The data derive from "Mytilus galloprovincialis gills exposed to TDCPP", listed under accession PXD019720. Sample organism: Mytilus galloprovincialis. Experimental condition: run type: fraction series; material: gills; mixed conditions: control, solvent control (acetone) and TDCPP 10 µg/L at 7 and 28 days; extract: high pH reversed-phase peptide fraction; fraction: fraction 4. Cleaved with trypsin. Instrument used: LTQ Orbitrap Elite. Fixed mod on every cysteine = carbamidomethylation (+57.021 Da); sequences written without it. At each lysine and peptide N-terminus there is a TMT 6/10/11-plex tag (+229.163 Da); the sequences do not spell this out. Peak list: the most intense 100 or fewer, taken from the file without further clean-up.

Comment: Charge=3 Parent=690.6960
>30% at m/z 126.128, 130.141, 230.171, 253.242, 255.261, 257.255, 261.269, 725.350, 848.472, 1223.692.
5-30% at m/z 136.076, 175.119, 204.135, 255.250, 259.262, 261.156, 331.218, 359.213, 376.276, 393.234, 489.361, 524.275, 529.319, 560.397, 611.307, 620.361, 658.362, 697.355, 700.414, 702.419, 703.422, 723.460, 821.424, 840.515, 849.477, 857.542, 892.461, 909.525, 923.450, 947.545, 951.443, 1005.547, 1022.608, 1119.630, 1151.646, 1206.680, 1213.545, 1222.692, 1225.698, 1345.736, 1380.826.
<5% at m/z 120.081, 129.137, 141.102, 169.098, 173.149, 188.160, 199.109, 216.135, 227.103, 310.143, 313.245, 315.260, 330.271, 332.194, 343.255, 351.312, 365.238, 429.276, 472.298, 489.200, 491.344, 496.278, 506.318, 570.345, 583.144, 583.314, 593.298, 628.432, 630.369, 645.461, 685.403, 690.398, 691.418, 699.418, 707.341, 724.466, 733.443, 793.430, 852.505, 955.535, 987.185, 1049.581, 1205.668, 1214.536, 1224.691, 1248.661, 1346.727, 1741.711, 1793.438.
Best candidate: YMSNPEFDPDKIR
Assignment confidence: 0.99
Molecular formula: C87[13C]8H146N20[15N]2O27S
Monoisotopic mass: 2069.0658 Da
Precursor error: +0.2 ppm
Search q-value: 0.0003
From protein: Dynein heavy chain, axonemal (MGAL_10B002920, A0A8B6BVQ6)
Position in protein: 2763-2775
Observed mass: 2069.066 Da
Fragment annotation: [(126.128, "reporter ion"), (230.171, "whole tag"), (130.141, "reporter ion"), (725.350, "b4"), (857.542, "y5"), (393.234, "b1"), (1213.545, "b8"), (611.307, "b3"), (1345.736, "y9"), (175.119, "y1"), (524.275, "b2"), (136.076, "Imm-Y"), (840.515, "y5-17"), (951.443, "b6"), (1119.630, "y7"), (697.355, "a4"), (923.450, "a6"), (365.238, "a1"), (129.137, "reporter ion"), (120.081, "Imm-F"), (429.276, "y5^2+"), (593.298, "b3-18"), (645.461, "y3"), (496.278, "a2"), (955.535, "y6-17"), (707.341, "b4-18"), (583.314, "a3"), (628.432, "y3-17")]
Probably mixed in: ELGEYALK/2 at m/z 690.91, with y1 376.276, b2 472.298, y2 489.361, b3 529.319, y3 560.397, b4 658.362, y4 723.460, b5 821.424, y5 852.505, b6 892.461, y6 909.525, b7 1005.547, y7 1022.608